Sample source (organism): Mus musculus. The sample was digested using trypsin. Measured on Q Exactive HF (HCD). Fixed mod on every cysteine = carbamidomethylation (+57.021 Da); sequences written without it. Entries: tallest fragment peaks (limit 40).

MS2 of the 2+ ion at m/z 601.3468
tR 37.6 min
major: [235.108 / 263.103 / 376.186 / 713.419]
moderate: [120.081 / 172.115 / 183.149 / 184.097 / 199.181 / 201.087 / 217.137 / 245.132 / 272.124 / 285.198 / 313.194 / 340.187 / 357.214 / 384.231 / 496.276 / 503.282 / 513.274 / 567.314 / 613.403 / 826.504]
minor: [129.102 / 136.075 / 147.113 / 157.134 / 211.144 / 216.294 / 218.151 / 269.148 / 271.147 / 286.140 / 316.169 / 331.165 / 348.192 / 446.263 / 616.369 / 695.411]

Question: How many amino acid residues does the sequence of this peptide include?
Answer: 10 amino acid residues.

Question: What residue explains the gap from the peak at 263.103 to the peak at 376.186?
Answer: The residue mass of leucine or isoleucine (L/I) is 113.084, which matches the gap of 113.083.

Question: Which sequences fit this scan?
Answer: DFLIPIGK[Succinyl]AK
Est. probability: 0.99
Other contenders: none

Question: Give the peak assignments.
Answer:
- 120.08: imm. F
- 129.10: y_1-H2O
- 147.11: y_1
- 183.15: int. IP-CO
- 211.14: int. IP
- 218.15: y_2
- 235.11: a_2
- 263.10: b_2
- 286.14: int. GK[Succinyl]
- 348.19: a_3
- 357.21: y_6++
- 376.19: b_3
- 446.26: y_3
- 496.28: int. PIGK[Succinyl]
- 503.28: y_4
- 567.31: int. PIGK[Succinyl]A
- 616.37: y_5
- 713.42: y_6
- 826.50: y_7

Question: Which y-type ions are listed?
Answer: y1, y2, y3, y4, y5, y6 and y7.

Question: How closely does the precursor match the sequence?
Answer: Calculated m/z 601.3450 implies an error of +3.0 ppm.